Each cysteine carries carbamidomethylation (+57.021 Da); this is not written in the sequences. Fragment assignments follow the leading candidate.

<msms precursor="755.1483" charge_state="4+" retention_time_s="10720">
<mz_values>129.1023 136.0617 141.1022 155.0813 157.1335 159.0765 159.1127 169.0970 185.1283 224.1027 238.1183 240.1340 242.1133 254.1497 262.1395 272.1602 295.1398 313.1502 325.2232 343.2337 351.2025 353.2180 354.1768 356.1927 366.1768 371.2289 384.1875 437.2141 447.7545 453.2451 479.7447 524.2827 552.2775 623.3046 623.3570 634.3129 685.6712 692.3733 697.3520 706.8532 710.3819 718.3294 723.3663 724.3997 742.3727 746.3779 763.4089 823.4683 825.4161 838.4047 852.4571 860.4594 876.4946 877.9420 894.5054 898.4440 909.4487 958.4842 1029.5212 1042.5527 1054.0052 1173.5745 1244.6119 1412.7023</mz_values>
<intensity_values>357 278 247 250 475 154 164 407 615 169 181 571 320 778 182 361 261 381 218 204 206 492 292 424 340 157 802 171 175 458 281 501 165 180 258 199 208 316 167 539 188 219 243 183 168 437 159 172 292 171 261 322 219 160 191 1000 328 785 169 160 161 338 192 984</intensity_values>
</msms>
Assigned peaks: y2 +KD (262.1395); y9 (958.4842); y9 2+ (479.7447); y10 +A (1029.5212); y12 +GS (1173.5745); y13 +A (1244.6119); y15 +PA (1412.7023); y15 2+ (706.8532); y16 2+ +A (742.3727); y20 2+ (898.4440); b2 +LA (185.1283); b3 +S (272.1602); b4 +V (371.2289); b9 (724.3997); b10 +V (823.4683); b11 +A (894.5054); b3-H2O (254.1497); b4-H2O (353.2180); b11-H2O (876.4946); a2 (157.1335); a4 (343.2337); internal-PA-CO (141.1022); internal-PG (155.0813); internal-AS (159.0765); internal-PA (169.0970); internal-PGS-H2O (224.1027); internal-AAP (240.1340); internal-PGS (242.1133); internal-APGS (313.1502); internal-PAGGA (354.1768); internal-PGSAA (384.1875); internal-PAGGAV (453.2451)
Best candidate: LASVPAGGAVAVSAAPGSAAPAAGSAPAAAEEKKD
Certainty: highly likely, 90%
Modifications: none; Formula: C129H213N37O46; Mass error: +5.8 ppm; Protein: Large ribosomal subunit protein P2 (RPLP2, P05387); Protein positions: 62-96; Precursor neutral mass: 3016.564 Da; Order not fixed by the main ion series: L1-A2, P5-A9, V12-A15, P16-A19, P21-A22, G24-S25, P27-K33, K34-D35

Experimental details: Organism of origin: Homo sapiens. Conditions of this sample: strain: HCT116; material: cells; medium: SILAC RPMI 1640 with dialysed fetal bovine serum; extract: TiO2 phosphopeptide enrichment; method: triple SILAC, Q Exactive DDA Top10 phosphoproteome. The method of fragmentation was HCD.